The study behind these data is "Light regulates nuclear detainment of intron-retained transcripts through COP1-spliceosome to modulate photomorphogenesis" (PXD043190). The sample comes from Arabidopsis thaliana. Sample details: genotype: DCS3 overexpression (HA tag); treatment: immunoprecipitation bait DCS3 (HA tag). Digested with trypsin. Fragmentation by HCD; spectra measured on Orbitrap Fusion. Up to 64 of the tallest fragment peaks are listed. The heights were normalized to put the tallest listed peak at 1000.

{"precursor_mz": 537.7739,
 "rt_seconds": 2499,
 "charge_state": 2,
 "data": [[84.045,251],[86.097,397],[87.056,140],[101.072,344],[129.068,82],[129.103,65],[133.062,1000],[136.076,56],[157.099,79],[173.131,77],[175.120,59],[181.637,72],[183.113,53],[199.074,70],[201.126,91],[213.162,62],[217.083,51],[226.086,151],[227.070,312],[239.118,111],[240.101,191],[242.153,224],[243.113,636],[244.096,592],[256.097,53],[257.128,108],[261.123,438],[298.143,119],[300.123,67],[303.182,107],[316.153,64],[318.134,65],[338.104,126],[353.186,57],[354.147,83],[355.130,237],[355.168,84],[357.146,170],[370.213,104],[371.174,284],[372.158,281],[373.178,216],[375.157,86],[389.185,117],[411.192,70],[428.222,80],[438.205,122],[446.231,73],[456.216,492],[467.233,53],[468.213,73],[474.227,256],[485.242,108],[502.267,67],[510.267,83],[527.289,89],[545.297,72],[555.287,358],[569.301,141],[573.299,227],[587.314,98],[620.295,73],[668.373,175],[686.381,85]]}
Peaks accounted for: 133.062 = y1; 243.113 = y2-H2O; 244.096 = y2-NH3; 456.216 = b5-H2O; 261.123 = y2; 86.097 = L/I immonium; 555.287 = b6-H2O; 101.072 = Q immonium; 371.174 = y3-H2O; 372.158 = y3-NH3; 474.227 = b5; 84.045 = Q-NH3 immonium; 573.299 = b6; 242.153 = LQ internal; 373.178 = b4; 668.373 = b7-H2O; 87.056 = N immonium; 298.143 = DTV-H2O internal; 389.185 = y3; 257.128 = QQ internal; 485.242 = y4-NH3; 370.213 = LQQ internal; 201.126 = TV internal; 375.157 = GTDT internal; 686.381 = b7; 355.168 = b4-H2O; 157.099 = b2; 173.131 = TV-CO internal; 446.231 = a5; 545.297 = a6; 199.074 = TD-H2O internal; 300.123 = TDT-H2O internal; 502.267 = y4; 129.103 = a2; 318.134 = TDT internal; 316.153 = DTV internal; 213.162 = VL internal; 217.083 = TD internal
Leading candidate: VGTDTVLQQN
Chance of being right: 0.99
Modified residues: none
Monoisotopic mass: 1073.5353 Da
Error: -1.9 ppm
Explained intensity: 74%
Species: Arabidopsis thaliana
Neutral mass: 1073.533 Da